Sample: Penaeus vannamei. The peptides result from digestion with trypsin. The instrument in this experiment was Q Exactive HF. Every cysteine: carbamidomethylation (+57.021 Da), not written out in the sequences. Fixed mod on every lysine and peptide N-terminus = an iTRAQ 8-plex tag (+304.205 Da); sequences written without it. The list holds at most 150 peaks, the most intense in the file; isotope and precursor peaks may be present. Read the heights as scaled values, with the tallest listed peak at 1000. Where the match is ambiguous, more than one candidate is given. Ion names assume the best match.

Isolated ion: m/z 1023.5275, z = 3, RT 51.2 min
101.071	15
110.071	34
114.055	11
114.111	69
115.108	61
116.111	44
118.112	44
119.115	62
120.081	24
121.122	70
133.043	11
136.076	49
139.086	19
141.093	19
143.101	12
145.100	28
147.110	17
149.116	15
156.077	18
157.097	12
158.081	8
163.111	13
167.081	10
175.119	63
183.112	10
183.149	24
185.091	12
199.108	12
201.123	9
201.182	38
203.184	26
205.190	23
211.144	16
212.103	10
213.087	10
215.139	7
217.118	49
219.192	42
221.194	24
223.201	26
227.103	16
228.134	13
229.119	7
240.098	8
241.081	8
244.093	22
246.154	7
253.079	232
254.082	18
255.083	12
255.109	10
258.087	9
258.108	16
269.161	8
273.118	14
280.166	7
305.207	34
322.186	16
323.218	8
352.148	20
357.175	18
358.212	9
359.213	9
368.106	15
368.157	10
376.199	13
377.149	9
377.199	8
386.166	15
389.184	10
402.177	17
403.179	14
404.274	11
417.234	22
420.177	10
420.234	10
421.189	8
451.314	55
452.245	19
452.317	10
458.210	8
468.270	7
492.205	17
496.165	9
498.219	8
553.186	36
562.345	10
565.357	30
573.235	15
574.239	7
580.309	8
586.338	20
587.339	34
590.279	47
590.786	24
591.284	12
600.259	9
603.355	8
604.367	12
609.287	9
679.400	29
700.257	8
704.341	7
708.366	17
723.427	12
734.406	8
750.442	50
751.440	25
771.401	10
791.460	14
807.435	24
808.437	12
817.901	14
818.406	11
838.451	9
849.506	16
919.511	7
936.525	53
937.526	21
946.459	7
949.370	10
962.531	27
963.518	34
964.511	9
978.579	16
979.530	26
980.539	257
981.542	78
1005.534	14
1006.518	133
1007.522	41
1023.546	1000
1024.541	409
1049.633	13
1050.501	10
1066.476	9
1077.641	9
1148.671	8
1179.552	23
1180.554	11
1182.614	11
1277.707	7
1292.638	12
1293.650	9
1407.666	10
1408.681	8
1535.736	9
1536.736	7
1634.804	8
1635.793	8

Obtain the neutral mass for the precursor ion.
3067.561 Da, found by subtracting 1.00728 from the m/z and multiplying the difference by 3.

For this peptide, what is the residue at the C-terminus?
Residue: lysine (K).

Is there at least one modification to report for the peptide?
Yes, the peptide bears oxidation on M1.

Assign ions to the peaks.
tag reporter (121.122); tag reporter (114.111); tag reporter (119.115); tag reporter (115.108); y1 (451.314); y6 (936.525); y4 (750.442); tag reporter (118.112); tag reporter (116.111); y2 (565.357); y3 (679.400); y4 isotope (751.440); b4 (807.435); b7 (1179.552); y6 isotope (937.526); b1 (452.245); b3 (708.366); y5 (849.506); Imm-Q (101.071); y7 (1049.633); b8 (1292.638); b4 isotope (808.437); b7 isotope (1180.554); y1 isotope (452.317); b9 (1407.666); b6 (1050.501); b10 (1535.736); b8 isotope (1293.650); b11 (1634.804); b2 (580.309); b9 isotope (1408.681); b10 isotope (1536.736); y6-NH3 (919.511)

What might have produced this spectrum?
1) M[Oxidation]QQVENELDQVQEQLSVANNK (99%)

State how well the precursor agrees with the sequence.
Calculated m/z 1023.5308 implies an error of -3.2 ppm.

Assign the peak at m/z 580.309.
Assignment for m/z 580.309: b2, i.e. the first 2 residues (MQ), charge 1+.